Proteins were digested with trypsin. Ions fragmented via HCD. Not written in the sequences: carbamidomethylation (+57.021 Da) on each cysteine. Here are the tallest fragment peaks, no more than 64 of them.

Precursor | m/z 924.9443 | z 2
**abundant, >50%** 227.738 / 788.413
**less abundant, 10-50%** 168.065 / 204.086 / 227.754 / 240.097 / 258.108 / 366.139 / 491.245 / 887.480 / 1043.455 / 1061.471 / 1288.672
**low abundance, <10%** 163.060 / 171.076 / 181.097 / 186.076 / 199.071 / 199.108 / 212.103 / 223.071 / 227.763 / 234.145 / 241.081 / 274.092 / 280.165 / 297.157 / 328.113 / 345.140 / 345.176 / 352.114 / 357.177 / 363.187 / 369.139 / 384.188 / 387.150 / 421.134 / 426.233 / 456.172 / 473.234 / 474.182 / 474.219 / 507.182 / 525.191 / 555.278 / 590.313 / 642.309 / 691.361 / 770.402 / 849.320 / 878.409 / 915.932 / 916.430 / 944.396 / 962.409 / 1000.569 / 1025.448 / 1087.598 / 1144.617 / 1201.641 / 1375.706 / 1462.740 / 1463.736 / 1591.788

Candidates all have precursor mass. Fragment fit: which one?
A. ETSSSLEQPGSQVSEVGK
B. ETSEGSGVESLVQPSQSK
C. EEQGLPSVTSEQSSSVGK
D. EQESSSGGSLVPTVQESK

Chosen: D (EQESSSGGSLVPTVQESK). Ion types: b and y; matched: 0 for A, 2 for B, 2 for C and 21 for D.

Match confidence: high
Marked peaks: y(2) (234.145), y(3) (363.187), y(4) (491.245), y(5) (590.313), y(6) (691.361), y(7) (788.413), y(8) (887.480), y(9) (1000.569), y(10) (1087.598), y(11) (1144.617), y(12) (1201.641), y(13) (1288.672), y(14) (1375.706), y(15) (1462.740), y(16) (1591.788), b(2) (258.108), b(3) (387.150), b(4) (474.182), b(9) (849.320), b(10) (962.409), b(11) (1061.471), y(3)-H2O (345.176), y(4)-H2O (473.234), y(4)-NH3 (474.219), y(7)-H2O (770.402), b(2)-H2O (240.097), b(2)-NH3 (241.081), b(3)-H2O (369.139), b(4)-H2O (456.172), b(10)-H2O (944.396), b(11)-H2O (1043.455), prec-H2O²⁺ (915.932), prec-NH3²⁺ (916.430), internal PT-H2O (181.097), internal PT (199.108), internal QES (345.140), internal VQE (357.177), internal PTVQ (426.233), internal PTVQE (555.278), internal PTVQES (642.309), y(15) 13C (1463.736)